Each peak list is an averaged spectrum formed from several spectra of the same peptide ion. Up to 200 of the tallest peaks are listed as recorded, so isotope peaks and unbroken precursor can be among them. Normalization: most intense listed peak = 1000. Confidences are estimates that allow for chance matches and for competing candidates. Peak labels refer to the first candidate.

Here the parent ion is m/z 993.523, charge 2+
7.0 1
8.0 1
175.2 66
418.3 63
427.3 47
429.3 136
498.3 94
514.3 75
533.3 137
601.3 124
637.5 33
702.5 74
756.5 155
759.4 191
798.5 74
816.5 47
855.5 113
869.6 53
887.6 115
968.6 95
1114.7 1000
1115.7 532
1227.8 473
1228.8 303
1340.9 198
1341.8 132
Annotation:
y(6)	702.5
y(8) +NA	887.6
y(11) +GLG	1114.7
y(12) +I	1227.8
y(13) +L	1340.9
b(4)	418.3
b(5) +D	533.3
b(7) +LL	759.4
y(7)-NH3	756.5
y(8)-H2O	869.6
b(8)-NH3	855.5
y(11) isotope	1115.7
y(12) isotope	1228.8
y(13) isotope	1341.8
Leading candidate: SQDSDLLIGLGNAEDVVLK
Posterior probability: 90%
Not ruled out: none
Modifications: none
Formula: C85H144N22O32
Monoisotopic mass: 1985.0317 Da
Share of listed intensity explained: 82%
Residues whose order the peaks leave open: S1-S4, G9-G11, N12-A13, E14-K19

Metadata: Sample origin: Zea mays. The fragmentation method was HCD. Fragments were measured at unit resolution, so match them within 0.5 m/z.